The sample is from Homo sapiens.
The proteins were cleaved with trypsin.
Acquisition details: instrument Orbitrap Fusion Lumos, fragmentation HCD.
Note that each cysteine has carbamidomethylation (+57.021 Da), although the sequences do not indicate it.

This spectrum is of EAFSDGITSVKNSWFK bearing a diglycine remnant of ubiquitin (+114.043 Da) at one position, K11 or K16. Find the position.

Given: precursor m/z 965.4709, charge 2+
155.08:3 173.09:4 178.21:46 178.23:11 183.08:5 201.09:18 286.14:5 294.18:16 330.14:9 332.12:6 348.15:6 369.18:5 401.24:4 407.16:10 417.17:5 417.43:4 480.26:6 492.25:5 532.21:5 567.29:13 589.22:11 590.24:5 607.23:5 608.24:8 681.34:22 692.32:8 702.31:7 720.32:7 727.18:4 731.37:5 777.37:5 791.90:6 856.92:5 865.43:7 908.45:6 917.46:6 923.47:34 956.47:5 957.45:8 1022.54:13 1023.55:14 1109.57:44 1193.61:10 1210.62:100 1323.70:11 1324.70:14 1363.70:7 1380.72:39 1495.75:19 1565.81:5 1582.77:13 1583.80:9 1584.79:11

Modification site K11, peptide EAFSDGITSVK[GG]NSWFK. Compatible with y2 at 294.18, y3 at 480.26 and y4 at 567.29: K11. Not compatible: K16.

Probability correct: 0.99
Matched peaks:
* 173.09 = a2
* 183.08 = b2-H2O
* 201.09 = b2
* 286.14 = int(DGI)
* 294.18 = y2
* 330.14 = b3-H2O
* 348.15 = b3
* 401.24 = int(ITSV)
* 407.16 = int(FSDG)
* 417.17 = b4-H2O
* 480.26 = y3
* 532.21 = b5-H2O
* 567.29 = y4
* 589.22 = b6-H2O
* 607.23 = b6
* 681.34 = y5
* 692.32 = a7
* 702.31 = b7-H2O
* 720.32 = b7
* 791.90 = y13^2
* 856.92 = y14-NH3^2
* 865.43 = y14^2
* 923.47 = y6
* 956.47 = precursor-H2O^2
* 1022.54 = y7
* 1109.57 = y8
* 1193.61 = y9-NH3
* 1210.62 = y9
* 1323.70 = y10
* 1324.70 = y10 13C
* 1363.70 = y11-NH3
* 1380.72 = y11
* 1495.75 = y12
* 1582.77 = y13